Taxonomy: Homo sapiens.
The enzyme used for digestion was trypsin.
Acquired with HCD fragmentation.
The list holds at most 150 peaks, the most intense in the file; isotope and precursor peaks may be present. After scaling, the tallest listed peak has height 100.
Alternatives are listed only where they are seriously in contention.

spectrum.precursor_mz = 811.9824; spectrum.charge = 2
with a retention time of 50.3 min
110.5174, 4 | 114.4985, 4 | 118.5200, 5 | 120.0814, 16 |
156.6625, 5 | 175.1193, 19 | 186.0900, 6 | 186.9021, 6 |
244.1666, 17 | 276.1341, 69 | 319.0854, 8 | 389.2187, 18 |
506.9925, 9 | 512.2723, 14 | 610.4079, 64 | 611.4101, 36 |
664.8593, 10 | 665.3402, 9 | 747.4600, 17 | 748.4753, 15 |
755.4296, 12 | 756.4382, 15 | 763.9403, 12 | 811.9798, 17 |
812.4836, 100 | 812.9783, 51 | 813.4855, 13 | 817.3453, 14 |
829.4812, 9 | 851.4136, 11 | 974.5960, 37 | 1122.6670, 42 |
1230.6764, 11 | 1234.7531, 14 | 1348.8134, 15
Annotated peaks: {"175.1193": "y1", "610.4079": "y5", "747.4600": "y6", "974.5960": "y8", "1234.7531": "y10", "276.1341": "b2", "389.2187": "b3", "811.9798": "precursor(2+)", "120.0814": "immonium F", "611.4101": "y5 M+1"}
Candidate sequences:
1) FQIIFNIHPPLKR	0.99
Modified residues: none
Elemental formula: C79H123N21O16
Backbone bonds with an ion: 6 of 12
Protein match: Protein associated with UVRAG as autophagy enhancer (RUBCNL, Q9H714)
Location: 411-423
Observed mass: 1621.950 Da
Residues whose order the peaks leave open: F1-Q2, I4-F5, N6-I7, P9-K12